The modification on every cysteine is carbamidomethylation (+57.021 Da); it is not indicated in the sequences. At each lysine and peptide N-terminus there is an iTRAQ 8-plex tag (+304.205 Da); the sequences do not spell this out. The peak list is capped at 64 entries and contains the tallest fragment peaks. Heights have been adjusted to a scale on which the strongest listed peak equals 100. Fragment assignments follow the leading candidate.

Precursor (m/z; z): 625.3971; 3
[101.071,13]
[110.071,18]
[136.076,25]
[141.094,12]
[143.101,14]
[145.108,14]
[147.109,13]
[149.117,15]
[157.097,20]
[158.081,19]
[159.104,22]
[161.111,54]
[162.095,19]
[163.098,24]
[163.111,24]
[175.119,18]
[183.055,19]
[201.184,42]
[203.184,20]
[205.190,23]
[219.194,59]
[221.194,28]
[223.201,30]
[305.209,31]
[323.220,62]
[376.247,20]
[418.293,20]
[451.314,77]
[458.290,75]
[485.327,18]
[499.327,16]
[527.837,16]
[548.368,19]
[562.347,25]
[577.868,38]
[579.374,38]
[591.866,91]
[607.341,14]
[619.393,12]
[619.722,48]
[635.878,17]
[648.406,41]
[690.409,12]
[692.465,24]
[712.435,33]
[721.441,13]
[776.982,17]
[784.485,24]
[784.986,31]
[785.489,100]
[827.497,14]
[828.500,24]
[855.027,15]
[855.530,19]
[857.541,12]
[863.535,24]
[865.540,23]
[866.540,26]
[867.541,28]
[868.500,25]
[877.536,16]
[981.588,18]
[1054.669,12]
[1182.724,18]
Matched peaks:
451.314 y1 +K
579.374 y2 +Q
692.465 y3 +L
877.536 y5 +GQ
418.293 b1 +L
499.327 b7^2+
1054.669 b8 +G
527.837 b8^2+
1182.724 b9 +Q
591.866 b9^2+
648.406 b10^2+ +L
712.435 b11^2+ +Q
562.347 y2-17
866.540 b6-18
867.541 b6-17
619.393 prec-18^3+
619.722 prec-17^3+
101.071 imm Q
305.209 cleaved tag
Proposed peptides:
1. LRPGVGIGQLQK (high, 99%)
Modifications: only the fixed ones | Chemical formula: C70[13C]14H148N24[15N]2O21 | Explained intensity: 33% | Bonds covered: 6 of 11 | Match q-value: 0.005 | From protein: 40S ribosomal protein S19 (PTTT1_LOCUS40327, A0A8J9X714) | Taxon: Phaeodactylum tricornutum | Precursor neutral mass: 1873.169 Da | Cleavage: one end was not made by the enzyme | Residues the ladder does not order: R2-I7

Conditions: In terms of species, the sample is from Phaeodactylum tricornutum. Conditions of this sample: material: cells. Digest: trypsin. These spectra were measured on LTQ Orbitrap Velos.